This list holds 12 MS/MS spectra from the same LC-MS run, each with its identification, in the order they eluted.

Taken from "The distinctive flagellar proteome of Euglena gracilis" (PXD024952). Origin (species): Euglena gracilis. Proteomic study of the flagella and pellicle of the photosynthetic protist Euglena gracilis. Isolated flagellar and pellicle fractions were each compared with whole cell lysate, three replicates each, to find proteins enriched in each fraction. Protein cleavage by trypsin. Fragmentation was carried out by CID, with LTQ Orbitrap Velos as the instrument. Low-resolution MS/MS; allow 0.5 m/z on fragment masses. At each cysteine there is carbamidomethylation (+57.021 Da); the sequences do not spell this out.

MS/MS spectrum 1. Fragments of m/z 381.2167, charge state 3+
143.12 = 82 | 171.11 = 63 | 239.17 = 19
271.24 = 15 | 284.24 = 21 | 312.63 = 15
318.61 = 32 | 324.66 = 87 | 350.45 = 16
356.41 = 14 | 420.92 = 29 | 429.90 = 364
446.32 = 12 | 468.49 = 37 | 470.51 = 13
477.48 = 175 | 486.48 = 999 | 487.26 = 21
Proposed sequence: GLLTTDHTKR, 90%
Neutral mass: 1140.628 Da
Peak assignments:
* 143.12 = a2
* 171.11 = b2
* 284.24 = b3
* 324.66 = y8+++
* 429.90 = y7++
* 477.48 = y8-H2O++
* 486.48 = y8++

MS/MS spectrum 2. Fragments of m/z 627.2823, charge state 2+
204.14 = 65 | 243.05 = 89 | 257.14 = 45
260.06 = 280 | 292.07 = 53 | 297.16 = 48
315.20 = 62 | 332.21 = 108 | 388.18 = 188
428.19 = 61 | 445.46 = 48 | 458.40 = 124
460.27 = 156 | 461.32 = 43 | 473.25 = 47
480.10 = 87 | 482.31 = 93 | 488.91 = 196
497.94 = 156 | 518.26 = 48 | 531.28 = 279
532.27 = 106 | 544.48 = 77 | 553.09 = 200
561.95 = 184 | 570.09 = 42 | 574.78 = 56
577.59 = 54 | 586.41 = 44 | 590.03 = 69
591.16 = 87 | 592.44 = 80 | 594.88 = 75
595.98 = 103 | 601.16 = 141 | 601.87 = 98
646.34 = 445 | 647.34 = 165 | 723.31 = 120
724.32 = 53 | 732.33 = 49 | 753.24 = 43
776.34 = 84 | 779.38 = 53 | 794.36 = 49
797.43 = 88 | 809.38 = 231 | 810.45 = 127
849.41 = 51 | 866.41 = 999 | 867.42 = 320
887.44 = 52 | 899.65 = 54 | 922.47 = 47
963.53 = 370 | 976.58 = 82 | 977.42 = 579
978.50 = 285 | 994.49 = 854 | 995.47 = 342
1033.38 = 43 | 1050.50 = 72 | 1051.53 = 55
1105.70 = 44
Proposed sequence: MQQGYDAQQGK, 99%
Neutral mass: 1252.550 Da
Peak assignments:
* 204.14 = y2
* 243.05 = b2-NH3
* 260.06 = b2
* 315.20 = y3-NH3
* 332.21 = y3
* 388.18 = b3
* 428.19 = b4-NH3
* 460.27 = y4
* 461.32 = y4 13C
* 488.91 = y9-H2O++
* 497.94 = y9++
* 531.28 = y5
* 532.27 = y5 13C
* 561.95 = y10++
* 591.16 = b5-NH3
* 646.34 = y6
* 647.34 = y6 13C
* 723.31 = b6
* 724.32 = b6 13C
* 776.34 = b7-H2O
* 794.36 = b7
* 809.38 = y7
* 810.45 = y7 13C
* 849.41 = y8-NH3
* 866.41 = y8
* 867.42 = y8 13C
* 922.47 = b8
* 977.42 = y9-NH3
* 978.50 = y9-NH3 13C
* 994.49 = y9
* 995.47 = y9 13C
* 1033.38 = b9-NH3
* 1050.50 = b9
* 1051.53 = b9 13C

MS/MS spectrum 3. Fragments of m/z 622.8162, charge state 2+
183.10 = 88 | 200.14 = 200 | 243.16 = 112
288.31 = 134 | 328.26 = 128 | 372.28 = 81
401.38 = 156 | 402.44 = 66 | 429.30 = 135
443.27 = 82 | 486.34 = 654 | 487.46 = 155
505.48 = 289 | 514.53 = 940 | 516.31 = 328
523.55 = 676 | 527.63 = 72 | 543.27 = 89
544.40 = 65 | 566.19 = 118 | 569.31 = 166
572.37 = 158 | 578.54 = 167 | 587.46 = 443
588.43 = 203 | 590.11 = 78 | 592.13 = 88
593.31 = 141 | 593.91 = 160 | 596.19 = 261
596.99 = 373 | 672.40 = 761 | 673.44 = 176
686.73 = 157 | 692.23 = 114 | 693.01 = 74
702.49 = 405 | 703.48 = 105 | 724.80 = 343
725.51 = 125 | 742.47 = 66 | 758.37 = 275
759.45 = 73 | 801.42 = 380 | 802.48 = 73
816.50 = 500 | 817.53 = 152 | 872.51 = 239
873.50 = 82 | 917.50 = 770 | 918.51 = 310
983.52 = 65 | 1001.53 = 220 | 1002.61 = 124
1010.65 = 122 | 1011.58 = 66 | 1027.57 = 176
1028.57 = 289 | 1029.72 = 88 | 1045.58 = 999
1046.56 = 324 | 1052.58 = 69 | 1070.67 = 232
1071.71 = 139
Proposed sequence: AQQTNDADLIR, 99%
Neutral mass: 1243.618 Da
Peak assignments:
* 183.10 = b2-NH3
* 200.14 = b2
* 288.31 = y2
* 328.26 = b3
* 401.38 = y3
* 429.30 = b4
* 516.31 = y4
* 523.55 = y9++
* 543.27 = b5
* 587.46 = y5
* 588.43 = y5 13C
* 702.49 = y6
* 703.48 = y6 13C
* 816.50 = y7
* 817.53 = y7 13C
* 917.50 = y8
* 918.51 = y8 13C
* 1027.57 = y9-H2O
* 1028.57 = y9-NH3
* 1029.72 = y9-NH3 13C
* 1045.58 = y9
* 1046.56 = y9 13C
* 1052.58 = b10-H2O
* 1070.67 = b10
* 1071.71 = b10 13C

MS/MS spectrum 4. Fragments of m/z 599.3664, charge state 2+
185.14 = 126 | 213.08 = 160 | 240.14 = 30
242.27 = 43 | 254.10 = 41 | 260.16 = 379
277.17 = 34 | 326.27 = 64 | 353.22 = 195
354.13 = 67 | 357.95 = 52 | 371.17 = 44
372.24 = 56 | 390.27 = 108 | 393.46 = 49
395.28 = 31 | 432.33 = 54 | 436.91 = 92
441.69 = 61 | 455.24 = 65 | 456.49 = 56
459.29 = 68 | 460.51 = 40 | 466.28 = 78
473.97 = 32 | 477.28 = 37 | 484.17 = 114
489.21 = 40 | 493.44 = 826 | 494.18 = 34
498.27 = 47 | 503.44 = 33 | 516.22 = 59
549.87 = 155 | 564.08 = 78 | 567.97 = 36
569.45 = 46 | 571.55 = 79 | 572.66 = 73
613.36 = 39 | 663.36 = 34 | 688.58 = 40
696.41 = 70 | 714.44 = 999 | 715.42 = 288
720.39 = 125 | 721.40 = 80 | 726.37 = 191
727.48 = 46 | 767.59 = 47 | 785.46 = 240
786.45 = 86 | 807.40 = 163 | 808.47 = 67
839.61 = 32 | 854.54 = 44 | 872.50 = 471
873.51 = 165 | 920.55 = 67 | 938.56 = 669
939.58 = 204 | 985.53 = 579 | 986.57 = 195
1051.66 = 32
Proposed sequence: VIISAPGKGDLK, 99%
Neutral mass: 1196.718 Da
Peak assignments:
* 185.14 = a2
* 213.08 = b2
* 242.27 = y2-H2O
* 260.16 = y2
* 326.27 = b3
* 395.28 = b4-H2O
* 432.33 = y4
* 436.91 = y9++
* 466.28 = b5-H2O
* 484.17 = b5
* 493.44 = y10++
* 549.87 = y11++
* 696.41 = y7-H2O
* 714.44 = y7
* 715.42 = y7 13C
* 785.46 = y8
* 786.45 = y8 13C
* 854.54 = y9-H2O
* 872.50 = y9
* 873.51 = y9 13C
* 920.55 = b10-H2O
* 938.56 = b10
* 939.58 = b10 13C
* 985.53 = y10
* 986.57 = y10 13C
* 1051.66 = b11

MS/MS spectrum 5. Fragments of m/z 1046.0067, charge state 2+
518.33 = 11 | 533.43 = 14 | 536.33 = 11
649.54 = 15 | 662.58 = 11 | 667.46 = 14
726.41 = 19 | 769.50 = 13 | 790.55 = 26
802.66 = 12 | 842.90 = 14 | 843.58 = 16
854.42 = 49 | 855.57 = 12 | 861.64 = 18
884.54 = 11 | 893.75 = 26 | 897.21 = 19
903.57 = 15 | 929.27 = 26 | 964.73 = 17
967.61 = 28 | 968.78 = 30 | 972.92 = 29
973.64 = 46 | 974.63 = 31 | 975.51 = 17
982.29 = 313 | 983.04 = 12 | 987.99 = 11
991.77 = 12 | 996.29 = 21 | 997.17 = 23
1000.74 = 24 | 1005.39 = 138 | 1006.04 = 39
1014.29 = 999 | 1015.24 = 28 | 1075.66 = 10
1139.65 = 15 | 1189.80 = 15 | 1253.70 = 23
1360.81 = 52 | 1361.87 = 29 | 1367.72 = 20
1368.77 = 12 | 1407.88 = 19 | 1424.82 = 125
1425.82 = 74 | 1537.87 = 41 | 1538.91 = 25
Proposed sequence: M(ox)SATFIGNNTAIQEM(ox)FKR, 90%
Neutral mass: 2089.999 Da
Peak assignments:
* 726.41 = y5
* 854.42 = y6
* 855.57 = y6 13C
* 893.75 = y15++
* 929.27 = y16++
* 967.61 = y7
* 1253.70 = y10
* 1367.72 = y11
* 1368.77 = y11 13C
* 1424.82 = y12
* 1425.82 = y12 13C
* 1537.87 = y13
* 1538.91 = y13 13C

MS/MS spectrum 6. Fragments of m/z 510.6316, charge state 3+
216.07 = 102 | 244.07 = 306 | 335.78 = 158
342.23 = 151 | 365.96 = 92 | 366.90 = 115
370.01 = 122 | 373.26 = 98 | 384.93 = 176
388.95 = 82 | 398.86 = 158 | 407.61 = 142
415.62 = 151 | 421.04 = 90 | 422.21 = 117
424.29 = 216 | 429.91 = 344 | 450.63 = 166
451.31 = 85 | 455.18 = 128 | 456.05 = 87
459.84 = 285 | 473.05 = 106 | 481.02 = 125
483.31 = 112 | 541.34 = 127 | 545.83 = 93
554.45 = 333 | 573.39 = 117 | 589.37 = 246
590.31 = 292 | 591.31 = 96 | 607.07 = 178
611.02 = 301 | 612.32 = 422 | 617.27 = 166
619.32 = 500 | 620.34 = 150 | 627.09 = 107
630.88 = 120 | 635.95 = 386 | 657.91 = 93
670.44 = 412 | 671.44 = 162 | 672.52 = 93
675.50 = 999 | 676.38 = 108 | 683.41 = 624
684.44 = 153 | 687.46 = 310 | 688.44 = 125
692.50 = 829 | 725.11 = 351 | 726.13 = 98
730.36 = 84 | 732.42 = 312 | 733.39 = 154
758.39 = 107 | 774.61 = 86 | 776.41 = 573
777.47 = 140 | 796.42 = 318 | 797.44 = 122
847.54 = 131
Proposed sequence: KGIELAACNSILIK, 99%
Neutral mass: 1528.873 Da
Peak assignments:
* 342.23 = b7++
* 373.26 = y3
* 422.21 = b8++
* 424.29 = y7++
* 459.84 = y8++
* 541.34 = b5
* 573.39 = y5
* 612.32 = b6
* 635.95 = b12++
* 683.41 = b7
* 684.44 = b7 13C
* 687.46 = y6
* 688.44 = y6 13C
* 692.50 = b13++
* 847.54 = y7

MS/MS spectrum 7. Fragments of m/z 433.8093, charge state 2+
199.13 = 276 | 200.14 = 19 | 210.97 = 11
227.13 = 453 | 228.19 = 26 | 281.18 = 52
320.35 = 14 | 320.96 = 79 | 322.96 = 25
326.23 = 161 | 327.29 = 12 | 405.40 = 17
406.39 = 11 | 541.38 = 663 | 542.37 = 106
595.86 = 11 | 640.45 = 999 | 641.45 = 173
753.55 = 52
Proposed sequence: LLVPLLAK, 90%
Neutral mass: 865.604 Da
Peak assignments:
* 199.13 = a2
* 227.13 = b2
* 320.96 = y6++
* 326.23 = b3
* 541.38 = y5
* 542.37 = y5 13C
* 640.45 = y6
* 641.45 = y6 13C
* 753.55 = y7

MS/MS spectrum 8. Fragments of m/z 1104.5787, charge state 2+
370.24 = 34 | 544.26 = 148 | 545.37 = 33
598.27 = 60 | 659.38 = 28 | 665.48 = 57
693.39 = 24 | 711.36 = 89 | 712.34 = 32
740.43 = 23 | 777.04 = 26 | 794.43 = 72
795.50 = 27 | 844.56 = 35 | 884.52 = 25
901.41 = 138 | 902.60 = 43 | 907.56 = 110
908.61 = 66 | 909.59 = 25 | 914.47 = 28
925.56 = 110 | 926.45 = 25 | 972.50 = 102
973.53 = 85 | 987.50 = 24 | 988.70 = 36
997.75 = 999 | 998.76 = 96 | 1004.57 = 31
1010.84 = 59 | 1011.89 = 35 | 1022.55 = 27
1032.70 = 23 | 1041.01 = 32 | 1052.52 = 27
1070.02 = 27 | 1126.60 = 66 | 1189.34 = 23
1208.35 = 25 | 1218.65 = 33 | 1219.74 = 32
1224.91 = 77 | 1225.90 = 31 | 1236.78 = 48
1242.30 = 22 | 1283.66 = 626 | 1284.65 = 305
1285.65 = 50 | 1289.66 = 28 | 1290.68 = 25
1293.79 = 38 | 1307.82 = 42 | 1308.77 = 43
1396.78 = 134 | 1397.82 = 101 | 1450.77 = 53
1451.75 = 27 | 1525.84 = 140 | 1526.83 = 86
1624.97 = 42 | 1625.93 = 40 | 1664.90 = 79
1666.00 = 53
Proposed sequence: TLPSGQVELPTLAGANDPNWK, 99%
Neutral mass: 2207.143 Da
Peak assignments:
* 544.26 = y4
* 545.37 = y4 13C
* 659.38 = y5
* 665.48 = b7-H2O
* 794.43 = b8-H2O
* 844.56 = y7
* 884.52 = y8-NH3
* 901.41 = y8
* 902.60 = y8 13C
* 907.56 = b9-H2O
* 925.56 = b9
* 926.45 = b9 13C
* 972.50 = y9
* 997.75 = y19++
* 1004.57 = b10-H2O
* 1022.55 = b10
* 1218.65 = b12-H2O
* 1236.78 = b12
* 1283.66 = y12
* 1284.65 = y12 13C
* 1289.66 = b13-H2O
* 1307.82 = b13
* 1308.77 = b13 13C
* 1396.78 = y13
* 1397.82 = y13 13C
* 1525.84 = y14
* 1526.83 = y14 13C
* 1624.97 = y15
* 1625.93 = y15 13C
* 1664.90 = b17
* 1666.00 = b17 13C

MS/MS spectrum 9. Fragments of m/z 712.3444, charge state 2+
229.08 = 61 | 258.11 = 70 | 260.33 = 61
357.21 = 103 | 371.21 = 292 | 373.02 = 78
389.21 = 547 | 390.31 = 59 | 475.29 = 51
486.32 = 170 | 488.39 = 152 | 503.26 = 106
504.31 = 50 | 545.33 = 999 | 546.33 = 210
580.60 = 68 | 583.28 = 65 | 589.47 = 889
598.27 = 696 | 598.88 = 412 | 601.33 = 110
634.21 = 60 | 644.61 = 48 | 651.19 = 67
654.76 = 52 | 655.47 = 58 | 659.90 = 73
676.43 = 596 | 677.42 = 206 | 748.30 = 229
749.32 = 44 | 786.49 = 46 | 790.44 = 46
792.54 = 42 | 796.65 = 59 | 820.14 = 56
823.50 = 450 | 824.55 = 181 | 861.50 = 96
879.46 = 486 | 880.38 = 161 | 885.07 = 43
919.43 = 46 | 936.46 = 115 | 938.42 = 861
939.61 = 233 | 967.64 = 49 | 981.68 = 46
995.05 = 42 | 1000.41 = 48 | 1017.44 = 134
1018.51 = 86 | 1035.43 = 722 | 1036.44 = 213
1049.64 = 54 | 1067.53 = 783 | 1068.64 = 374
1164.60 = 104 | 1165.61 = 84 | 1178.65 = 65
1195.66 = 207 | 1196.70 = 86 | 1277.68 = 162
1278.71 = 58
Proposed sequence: DLQEDFMGVELK, 99%
Neutral mass: 1422.674 Da
Peak assignments:
* 229.08 = b2
* 260.33 = y2
* 357.21 = b3
* 371.21 = y3-H2O
* 389.21 = y3
* 390.31 = y3 13C
* 486.32 = b4
* 488.39 = y4
* 545.33 = y5
* 546.33 = y5 13C
* 583.28 = b5-H2O
* 589.47 = y10-H2O++
* 598.27 = y10++
* 601.33 = b5
* 676.43 = y6
* 677.42 = y6 13C
* 748.30 = b6
* 749.32 = b6 13C
* 823.50 = y7
* 824.55 = y7 13C
* 861.50 = b7-H2O
* 879.46 = b7
* 880.38 = b7 13C
* 919.43 = b8-NH3
* 936.46 = b8
* 938.42 = y8
* 939.61 = y8 13C
* 1017.44 = b9-H2O
* 1035.43 = b9
* 1036.44 = b9 13C
* 1049.64 = y9-H2O
* 1067.53 = y9
* 1068.64 = y9 13C
* 1164.60 = b10
* 1165.61 = b10 13C
* 1178.65 = y10-NH3
* 1195.66 = y10
* 1196.70 = y10 13C
* 1277.68 = b11
* 1278.71 = b11 13C

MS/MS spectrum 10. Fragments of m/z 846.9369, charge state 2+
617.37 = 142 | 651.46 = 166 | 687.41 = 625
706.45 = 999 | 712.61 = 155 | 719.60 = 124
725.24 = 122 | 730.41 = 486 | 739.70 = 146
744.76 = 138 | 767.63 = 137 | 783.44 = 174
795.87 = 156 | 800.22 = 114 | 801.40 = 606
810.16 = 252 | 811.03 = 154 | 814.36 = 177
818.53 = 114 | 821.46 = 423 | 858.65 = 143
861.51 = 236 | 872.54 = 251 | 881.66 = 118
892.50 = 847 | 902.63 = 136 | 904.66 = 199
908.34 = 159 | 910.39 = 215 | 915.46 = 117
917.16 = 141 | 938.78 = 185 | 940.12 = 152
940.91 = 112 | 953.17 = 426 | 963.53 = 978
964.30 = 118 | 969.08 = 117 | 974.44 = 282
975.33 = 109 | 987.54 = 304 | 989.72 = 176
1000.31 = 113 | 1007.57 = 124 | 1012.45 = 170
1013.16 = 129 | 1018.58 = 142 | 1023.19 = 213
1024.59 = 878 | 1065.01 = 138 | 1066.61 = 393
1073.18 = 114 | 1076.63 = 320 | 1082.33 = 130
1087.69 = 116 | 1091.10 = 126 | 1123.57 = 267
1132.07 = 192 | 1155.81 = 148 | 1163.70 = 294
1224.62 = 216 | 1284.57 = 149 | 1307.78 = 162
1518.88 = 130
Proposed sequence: GFDPLSLAADPTVYAR, 99%
Neutral mass: 1691.859 Da
Peak assignments:
* 617.37 = b6
* 687.41 = y13++
* 706.45 = y6
* 730.41 = b7
* 783.44 = b8-H2O
* 801.40 = b8
* 818.53 = y15++
* 821.46 = y7
* 872.54 = b9
* 892.50 = y8
* 963.53 = y9
* 987.54 = b10
* 1066.61 = b11-H2O
* 1076.63 = y10
* 1163.70 = y11
* 1518.88 = b15

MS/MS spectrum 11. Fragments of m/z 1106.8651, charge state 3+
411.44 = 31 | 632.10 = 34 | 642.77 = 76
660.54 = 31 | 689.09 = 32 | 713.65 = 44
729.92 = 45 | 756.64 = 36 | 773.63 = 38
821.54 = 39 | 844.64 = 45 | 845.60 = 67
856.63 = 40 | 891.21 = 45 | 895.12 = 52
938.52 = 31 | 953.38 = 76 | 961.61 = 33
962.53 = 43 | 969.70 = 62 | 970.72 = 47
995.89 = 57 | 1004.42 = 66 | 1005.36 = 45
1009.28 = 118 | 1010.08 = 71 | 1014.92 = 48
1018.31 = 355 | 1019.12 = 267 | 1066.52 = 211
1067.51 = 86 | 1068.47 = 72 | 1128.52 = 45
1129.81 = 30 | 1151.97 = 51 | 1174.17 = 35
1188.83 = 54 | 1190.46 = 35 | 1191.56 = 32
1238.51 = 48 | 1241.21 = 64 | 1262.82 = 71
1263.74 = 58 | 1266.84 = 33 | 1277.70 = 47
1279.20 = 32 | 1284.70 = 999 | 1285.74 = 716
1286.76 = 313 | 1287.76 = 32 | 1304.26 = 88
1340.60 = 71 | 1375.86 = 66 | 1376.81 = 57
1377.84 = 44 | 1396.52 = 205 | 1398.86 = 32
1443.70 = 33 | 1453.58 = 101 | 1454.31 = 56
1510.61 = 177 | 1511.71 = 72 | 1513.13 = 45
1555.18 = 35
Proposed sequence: CSAEFKDVEPVITSDENIPDDLMALDIGPK, 90%
Neutral mass: 3317.573 Da
Peak assignments:
* 713.65 = y7
* 844.64 = y8
* 961.61 = b17++
* 1009.28 = b18-H2O++
* 1018.31 = b18++
* 1066.52 = b9
* 1067.51 = b9 13C
* 1241.21 = y23++
* 1262.82 = b11
* 1263.74 = b11 13C
* 1266.84 = y12-H2O
* 1284.70 = y12
* 1285.74 = y12 13C
* 1375.86 = b12
* 1376.81 = b12 13C
* 1453.58 = b26++

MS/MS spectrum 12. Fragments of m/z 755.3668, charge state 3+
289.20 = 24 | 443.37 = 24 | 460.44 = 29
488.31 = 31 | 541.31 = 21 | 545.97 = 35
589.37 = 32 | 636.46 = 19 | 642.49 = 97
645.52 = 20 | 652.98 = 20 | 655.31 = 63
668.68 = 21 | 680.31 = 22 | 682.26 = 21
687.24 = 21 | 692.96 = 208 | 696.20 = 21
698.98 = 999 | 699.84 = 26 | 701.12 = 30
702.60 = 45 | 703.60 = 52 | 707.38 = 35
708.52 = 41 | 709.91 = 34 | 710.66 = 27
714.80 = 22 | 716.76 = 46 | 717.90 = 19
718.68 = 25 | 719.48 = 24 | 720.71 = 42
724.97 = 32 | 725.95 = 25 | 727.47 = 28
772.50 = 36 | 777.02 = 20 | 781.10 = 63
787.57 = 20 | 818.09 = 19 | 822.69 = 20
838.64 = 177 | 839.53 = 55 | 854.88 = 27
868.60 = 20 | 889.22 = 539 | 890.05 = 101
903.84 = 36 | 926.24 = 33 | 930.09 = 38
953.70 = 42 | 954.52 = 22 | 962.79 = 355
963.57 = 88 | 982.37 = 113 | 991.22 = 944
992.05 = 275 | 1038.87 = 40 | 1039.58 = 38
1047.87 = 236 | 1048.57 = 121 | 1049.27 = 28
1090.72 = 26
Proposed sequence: GILGFTDEELVSTDFVHDNR, 99%
Neutral mass: 2263.079 Da
Peak assignments:
* 289.20 = y2
* 488.31 = b5
* 541.31 = y4
* 589.37 = b6
* 698.98 = y18+++
* 781.10 = y13++
* 838.64 = y14++
* 889.22 = y15++
* 962.79 = y16++
* 982.37 = y17-H2O++ or y17-NH3++
* 991.22 = y17++
* 1047.87 = y18++